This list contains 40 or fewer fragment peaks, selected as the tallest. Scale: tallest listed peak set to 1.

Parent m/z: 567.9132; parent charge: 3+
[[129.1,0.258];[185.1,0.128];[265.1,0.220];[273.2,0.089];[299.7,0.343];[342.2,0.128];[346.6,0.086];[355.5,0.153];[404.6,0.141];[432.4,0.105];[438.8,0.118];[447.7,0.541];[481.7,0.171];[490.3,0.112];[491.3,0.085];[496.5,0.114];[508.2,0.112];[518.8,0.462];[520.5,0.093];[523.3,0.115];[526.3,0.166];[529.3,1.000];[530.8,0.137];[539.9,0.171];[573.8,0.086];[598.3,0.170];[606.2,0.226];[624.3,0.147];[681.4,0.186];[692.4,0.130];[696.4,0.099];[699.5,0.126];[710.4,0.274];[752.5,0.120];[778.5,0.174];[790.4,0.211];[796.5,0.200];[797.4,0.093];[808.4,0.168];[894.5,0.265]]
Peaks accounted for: 432.4 y4, 529.3 y5, 696.4 y6, 894.5 y8, 447.7 y8(2+), 539.9 y10(2+), 273.2 b3, 624.3 b6, 808.4 b8, 598.3 y6-98, 299.7 y6-98(2+), 796.5 y8-98, 342.2 b4-98, 526.3 b6-98, 606.2 b6-18, 710.4 b8-98, 790.4 b8-18, 404.6 b9-98(2+) or b8(2+)
Hits:
  SGKS[Phospho]PSPSPTS[Phospho]PGSLR (0.85)
  SGKSPS[Phospho]PSPTS[Phospho]PGSLR (0.05)
  S[Phospho]GKSPSPSPTS[Phospho]PGSLR (0.05)
Formula: C64H110N20O30P2 | Monoisotopic mass: 1700.7172 Da | Intensity explained: 58% | Backbone bonds with an ion: 6 of 15 | Protein: Serine/threonine-protein kinase DCLK1 (DCLK1, O15075) | Residues: 327-342 | Species: Homo sapiens

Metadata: The sample material stems from Homo sapiens. Sample conditions: material: formalin-fixed paraffin-embedded brain tissue; clinical group: glioblastoma multiforme. Instrument used: Orbitrap Fusion Lumos. Fragment m/z values are accurate only to about 0.5.